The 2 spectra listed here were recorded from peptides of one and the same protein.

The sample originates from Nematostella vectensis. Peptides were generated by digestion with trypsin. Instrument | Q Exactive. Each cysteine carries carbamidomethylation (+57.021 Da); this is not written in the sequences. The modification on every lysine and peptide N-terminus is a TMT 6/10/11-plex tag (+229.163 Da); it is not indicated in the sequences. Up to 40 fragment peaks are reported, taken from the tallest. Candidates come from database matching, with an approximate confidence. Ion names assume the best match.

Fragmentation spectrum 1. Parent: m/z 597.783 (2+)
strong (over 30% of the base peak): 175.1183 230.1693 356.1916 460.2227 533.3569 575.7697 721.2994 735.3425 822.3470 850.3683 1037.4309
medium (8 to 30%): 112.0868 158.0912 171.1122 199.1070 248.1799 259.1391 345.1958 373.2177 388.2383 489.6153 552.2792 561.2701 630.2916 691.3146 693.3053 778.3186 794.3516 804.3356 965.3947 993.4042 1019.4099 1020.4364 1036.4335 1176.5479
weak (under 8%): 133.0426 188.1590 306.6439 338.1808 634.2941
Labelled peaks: 175.1183: y(1), 735.3425: y(6), 460.2227: b(2), 822.3470: b(5), 356.1916: y(3)-NH3, 850.3683: y(7), 721.2994: b(4), 230.1693: tag ion, 345.1958: b(1), 794.3516: a(5), 373.2177: y(3), 561.2701: b(3), 199.1070: int(TP), 158.0912: y(1)-NH3, 804.3356: b(5)-H2O, 112.0868: imm R-NH3, 259.1391: y(2)-NH3, 693.3053: a(4), 171.1122: int(TP-CO), 133.0426: imm C(cam), 634.2941: y(5)
Leading candidate: DDTCTPTR (99%)

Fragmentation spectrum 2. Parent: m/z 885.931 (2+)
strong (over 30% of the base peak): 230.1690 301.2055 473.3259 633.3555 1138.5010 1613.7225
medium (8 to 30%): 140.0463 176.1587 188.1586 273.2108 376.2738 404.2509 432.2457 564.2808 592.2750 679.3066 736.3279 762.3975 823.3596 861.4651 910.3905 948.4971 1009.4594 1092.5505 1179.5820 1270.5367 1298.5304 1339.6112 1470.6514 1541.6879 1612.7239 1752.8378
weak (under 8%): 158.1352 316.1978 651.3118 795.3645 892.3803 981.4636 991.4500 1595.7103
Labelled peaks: 230.1690: tag ion, 473.3259: y(2), 301.2055: b(1), 633.3555: y(3), 1138.5010: b(9), 432.2457: b(2), 910.3905: b(7), 762.3975: y(4), 1298.5304: b(10), 273.2108: a(1), 1009.4594: b(8), 376.2738: y(1), 592.2750: b(3), 823.3596: b(6), 1270.5367: a(10), 1339.6112: y(10), 1179.5820: y(9), 679.3066: b(4), 1092.5505: y(8), 1470.6514: y(11), 564.2808: a(3), 948.4971: y(6), 736.3279: b(5), 404.2509: a(2), 861.4651: y(5), 981.4636: a(8), 892.3803: b(7)-H2O, 651.3118: a(4), 991.4500: b(8)-H2O, 795.3645: a(6)
Leading candidate: AMCSGSSVECPK (99%)

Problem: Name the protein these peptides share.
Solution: ADAM10 endopeptidase (NEMVEDRAFT_v1g175837, A7SZR7).

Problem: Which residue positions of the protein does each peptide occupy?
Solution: AMCSGSSVECPK (508-519), DDTCTPTR (573-580).

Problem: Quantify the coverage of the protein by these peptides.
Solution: 3% coverage, from 20 of 719 residues.